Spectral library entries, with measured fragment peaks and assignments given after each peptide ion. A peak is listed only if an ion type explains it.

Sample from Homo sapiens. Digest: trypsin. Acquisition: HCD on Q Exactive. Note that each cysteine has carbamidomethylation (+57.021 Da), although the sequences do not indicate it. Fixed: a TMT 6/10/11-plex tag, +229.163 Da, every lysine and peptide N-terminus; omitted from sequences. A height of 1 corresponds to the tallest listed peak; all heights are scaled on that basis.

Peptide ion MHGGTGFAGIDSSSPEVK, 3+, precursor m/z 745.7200
120.081(0.244) imm F, 199.108(0.080) int. PE-28, 203.066(0.040) int. DS
227.102(0.118) int. PE, 230.170(0.855) intact tag, 348.179(0.282) b5-18^2+
351.223(0.058) y4^2+, 361.212(0.079) b1, 376.275(0.784) y1
376.688(0.391) b6-18^2+, 385.694(0.490) b6^2+, 459.229(0.523) b7^2+
475.344(0.577) y2, 494.747(0.263) b8^2+, 498.270(0.251) b2
523.257(0.417) b9^2+, 604.389(0.170) y3, 612.307(0.054) b4
701.440(1.000) y4, 770.380(0.307) b6, 788.471(0.113) y5
889.452(0.073) a7, 917.449(0.270) b7, 962.541(0.105) y7
1045.502(0.238) b9, 1077.553(0.071) y8
ID confidence: secure, 99%

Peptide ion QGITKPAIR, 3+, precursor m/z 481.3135
158.093(0.106) y1-17, 175.119(0.733) y1, 230.170(1.000) intact tag
271.177(0.093) y2-17, 330.236(0.113) a1, 358.229(0.168) b1
415.250(0.239) b2, 439.268(0.155) y4-17, 456.293(0.322) y4
493.824(0.738) b5^2+, 528.337(0.116) b3, 542.354(0.074) b6^2+
542.855(0.355) y8^2+, 577.869(0.575) b7^2+, 629.386(0.106) b4
1084.710(0.139) y8
ID confidence: secure, 99%